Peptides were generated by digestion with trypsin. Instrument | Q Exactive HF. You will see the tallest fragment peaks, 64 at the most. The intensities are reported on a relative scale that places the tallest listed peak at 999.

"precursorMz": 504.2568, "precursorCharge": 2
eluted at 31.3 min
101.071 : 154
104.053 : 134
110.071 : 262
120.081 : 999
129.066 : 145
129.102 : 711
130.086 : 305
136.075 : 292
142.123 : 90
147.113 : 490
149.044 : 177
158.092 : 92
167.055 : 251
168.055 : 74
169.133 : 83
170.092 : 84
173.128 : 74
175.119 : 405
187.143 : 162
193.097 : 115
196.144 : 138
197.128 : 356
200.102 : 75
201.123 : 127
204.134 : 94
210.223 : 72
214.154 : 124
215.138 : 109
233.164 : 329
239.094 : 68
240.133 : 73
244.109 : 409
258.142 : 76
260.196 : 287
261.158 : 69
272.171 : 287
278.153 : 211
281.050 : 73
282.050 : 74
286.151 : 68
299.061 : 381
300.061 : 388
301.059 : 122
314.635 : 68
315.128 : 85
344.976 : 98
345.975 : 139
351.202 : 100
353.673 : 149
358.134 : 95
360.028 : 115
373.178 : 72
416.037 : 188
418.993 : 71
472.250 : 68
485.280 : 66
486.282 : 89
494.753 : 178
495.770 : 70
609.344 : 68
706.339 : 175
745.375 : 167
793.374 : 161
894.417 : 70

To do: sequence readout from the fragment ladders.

From precursor m/z 504.2568 and charge 2+, the neutral mass comes to 1006.499 Da.

Start at 19.018 (water plus a proton) and follow the y series from the C-terminus:
y1 147.113: +128.095 = K
y2 204.134: +57.021 = G
y3 351.202: +147.068 = F
y ion 706.339: +355.137 = a gap, not read here
y ion 793.374: +87.035 = S
y ion 894.417: +101.043 = T
Remainder from the last y ion to MH+: 113.09 = L/I

Reading, N- to C-terminus: LTS<gap 355.137>FGK (unresolved stretches are given as masses). L is written for L/I.

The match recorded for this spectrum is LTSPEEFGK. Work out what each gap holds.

355.137 = PEE (calculated 355.138)
The whole peptide comes to 1006.497 Da, against 1006.499 measured.

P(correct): 99%
Fragment assignments: 120.081 immonium F; 129.102 y1-H2O; 130.086 y1-NH3; 147.113 y1; 187.143 a2; 197.128 b2-H2O; 204.134 y2; 215.138 b2; 351.202 y3; 353.673 y6^2; 706.339 y6; 793.374 y7; 894.417 y8